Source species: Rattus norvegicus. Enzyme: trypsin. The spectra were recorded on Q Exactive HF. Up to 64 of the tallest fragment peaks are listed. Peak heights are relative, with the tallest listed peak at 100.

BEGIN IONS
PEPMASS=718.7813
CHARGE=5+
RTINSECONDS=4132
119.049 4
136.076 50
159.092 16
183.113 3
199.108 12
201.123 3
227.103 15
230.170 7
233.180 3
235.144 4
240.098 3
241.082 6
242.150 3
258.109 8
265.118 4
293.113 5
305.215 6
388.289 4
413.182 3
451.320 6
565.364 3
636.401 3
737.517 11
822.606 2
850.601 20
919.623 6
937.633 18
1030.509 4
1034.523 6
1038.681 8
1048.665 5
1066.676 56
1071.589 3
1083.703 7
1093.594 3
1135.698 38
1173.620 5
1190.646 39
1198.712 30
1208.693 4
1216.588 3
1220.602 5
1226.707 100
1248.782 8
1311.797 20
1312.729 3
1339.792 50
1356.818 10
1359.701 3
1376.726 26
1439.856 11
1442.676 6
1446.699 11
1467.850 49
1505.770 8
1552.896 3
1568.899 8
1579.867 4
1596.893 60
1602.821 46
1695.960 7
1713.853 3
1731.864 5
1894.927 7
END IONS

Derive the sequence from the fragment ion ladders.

Precursor record: m/z 718.7813 | charge 5+ | neutral mass 3588.870 Da.

y ions, from the C-terminus, starting at water plus a proton (19.018):
y1 451.320: +432.302 = K(+304.21)
y2 565.364: +114.044 = N
y3 636.401: +71.037 = A
y ion 1093.594: +457.193 = a gap that this step does not resolve
y ion 1190.646: +97.052 = P
y ion 1376.726: +186.080 = W
y ion 1505.770: +129.044 = E
y ion 1602.821: +97.051 = P
y ion 1731.864: +129.043 = E
y ion 1894.927: +163.063 = Y
Subtract the last y ion from the whole peptide (MH+): 1694.95 = a gap that this step does not resolve

The b-ion series, read from the N-terminus, with a start of 1.007 (one proton):
b1 737.517: +736.510 = K(+304.21) with the terminal +304.21
b2 850.601: +113.084 = L/I
b3 937.633: +87.032 = S
b4 1066.676: +129.043 = E
b5 1226.707: +160.031 = C(+57.02)
b6 1339.792: +113.085 = L/I
b7 1467.850: +128.058 = Q
b8 1596.893: +129.043 = E
b9 1695.960: +99.067 = V

Putting the steps together: (+304.21)-K(+304.21)LSEC(+57.02)LQEVYEPEWP<457.193>ANK(+304.21). This is not a full sequence. I and L are not distinguished.

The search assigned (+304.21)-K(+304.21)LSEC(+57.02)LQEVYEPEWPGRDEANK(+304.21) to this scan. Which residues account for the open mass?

GRDE accounts for the 457.193 gap (calc. 457.192).
Whole peptide: calculated 3588.870 Da, measured 3588.870.

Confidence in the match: confident
Fragment assignments:
y1	451.320
y2	565.364
y3	636.401
y7	1093.594
y8	1190.646
y9	1376.726
y10	1505.770
y11	1602.821
y12	1731.864
y13	1894.927
b1	737.517
b2	850.601
b3	937.633
b4	1066.676
b5	1226.707
b6	1339.792
b7	1467.850
b8	1596.893
b9	1695.960
y8-NH3	1173.620
y9-NH3	1359.701
y12-H2O	1713.853
b3-H2O	919.623
b4-H2O	1048.665
b5-H2O	1208.693
b8-NH3	1579.867
a2	822.606
a4	1038.681
a5	1198.712
a6	1311.797
a7	1439.856
a8	1568.899
internal LS-H2O	183.113
internal EP-CO	199.108
internal LS	201.123
internal EP	227.103
internal QE-H2O	240.098
internal LQ	242.150
internal QE	258.109
internal YE-CO	265.118
internal YE	293.113
internal PEW	413.182
imm. Y	136.076
imm. W	159.092
whole tag	305.215